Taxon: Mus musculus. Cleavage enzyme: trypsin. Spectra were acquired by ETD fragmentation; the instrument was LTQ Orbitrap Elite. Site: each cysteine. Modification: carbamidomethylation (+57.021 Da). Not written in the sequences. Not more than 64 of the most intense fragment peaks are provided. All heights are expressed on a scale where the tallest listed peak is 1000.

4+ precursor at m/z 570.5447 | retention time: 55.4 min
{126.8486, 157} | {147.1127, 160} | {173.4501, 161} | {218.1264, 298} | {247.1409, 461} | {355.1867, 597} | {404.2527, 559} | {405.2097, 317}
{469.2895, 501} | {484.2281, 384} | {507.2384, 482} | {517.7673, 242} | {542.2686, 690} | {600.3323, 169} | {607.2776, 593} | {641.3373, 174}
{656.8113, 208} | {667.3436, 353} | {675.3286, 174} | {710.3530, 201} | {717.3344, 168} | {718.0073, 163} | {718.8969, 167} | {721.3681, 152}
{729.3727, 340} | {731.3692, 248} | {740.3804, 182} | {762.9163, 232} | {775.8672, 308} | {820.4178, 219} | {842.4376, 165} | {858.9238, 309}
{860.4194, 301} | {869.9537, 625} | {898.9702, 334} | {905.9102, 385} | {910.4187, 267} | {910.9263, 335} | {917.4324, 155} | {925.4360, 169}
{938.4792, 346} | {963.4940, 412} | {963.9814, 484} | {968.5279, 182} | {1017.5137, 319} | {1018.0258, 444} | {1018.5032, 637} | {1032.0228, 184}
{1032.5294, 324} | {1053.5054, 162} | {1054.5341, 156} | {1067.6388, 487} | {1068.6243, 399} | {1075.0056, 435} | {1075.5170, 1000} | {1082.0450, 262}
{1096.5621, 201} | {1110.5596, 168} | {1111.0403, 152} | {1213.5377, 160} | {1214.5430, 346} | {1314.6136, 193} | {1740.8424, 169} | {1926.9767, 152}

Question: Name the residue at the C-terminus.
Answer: Lysine, i.e. K.

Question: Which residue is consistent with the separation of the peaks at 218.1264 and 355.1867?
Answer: Between the peaks lies a gap of 137.0603, matching histidine (H), for which the residue mass is 137.0589.

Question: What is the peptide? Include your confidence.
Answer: TQTGHVIITVQPSGSCIEHSK
Match confidence: 0.99

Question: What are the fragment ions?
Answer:
- 542.2686: c5
- 869.9537: z16++
- 355.1867: z3
- 607.2776: z11++
- 247.1409: c2
- 963.4940: c18++
- 484.2281: z4
- 938.4792: z17++
- 1214.5430: z11+H
- 898.9702: c17++
- 1032.5294: c19++ isotope
- 1017.5137: z19++
- 405.2097: c4
- 218.1264: z2
- 820.4178: z15++
- 656.8113: z12++
- 1032.0228: c19++
- 641.3373: c6
- 718.8969: c14++
- 842.4376: c16++
- 147.1127: y1
- 1213.5377: z11
- 721.3681: z20+++

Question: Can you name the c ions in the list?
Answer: c2, c4, c5, c6, c14, c16, c17, c18 and c19.

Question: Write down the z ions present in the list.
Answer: z2, z3, z4, z11, z12, z15, z16, z17, z19 and z20.

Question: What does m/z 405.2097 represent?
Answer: mz=405.2097; ion=c4; description=the first 4 residues (TQTG), charge 1+

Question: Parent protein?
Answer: Transmembrane protein 200B (Tmem200b, D3Z0P8), residues 218 to 238.